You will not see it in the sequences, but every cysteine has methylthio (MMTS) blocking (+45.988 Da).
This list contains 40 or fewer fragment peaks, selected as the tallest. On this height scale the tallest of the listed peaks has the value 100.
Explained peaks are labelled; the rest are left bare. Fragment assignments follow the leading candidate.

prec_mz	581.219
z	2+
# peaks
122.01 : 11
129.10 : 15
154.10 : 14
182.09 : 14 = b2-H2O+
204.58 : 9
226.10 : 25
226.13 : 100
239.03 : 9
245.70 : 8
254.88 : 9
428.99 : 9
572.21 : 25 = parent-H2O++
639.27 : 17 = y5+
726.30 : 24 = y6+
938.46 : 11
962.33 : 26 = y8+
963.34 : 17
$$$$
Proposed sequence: QASCSGDEYR
Assignment confidence: very likely, 90%
PTMs: only the fixed ones | Chemical formula: C44H68N14O19S2 | Calculated monoisotopic mass: 1160.4227 Da | Backbone bonds with an ion: 3 of 9 | Protein match: Phosphoacetylglucosamine mutase (PGM3, O95394) | Position in protein: 197-206

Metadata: Origin (species): Homo sapiens. Sample conditions: strain: HEK293T; material: whole-cell lysate; extract: none (whole-cell digest); pool: Control-PEROXO and HA-PEROXO cells combined, high pH fractionated. The digestion used trypsin. Instrument of acquisition: Q Exactive HF-X.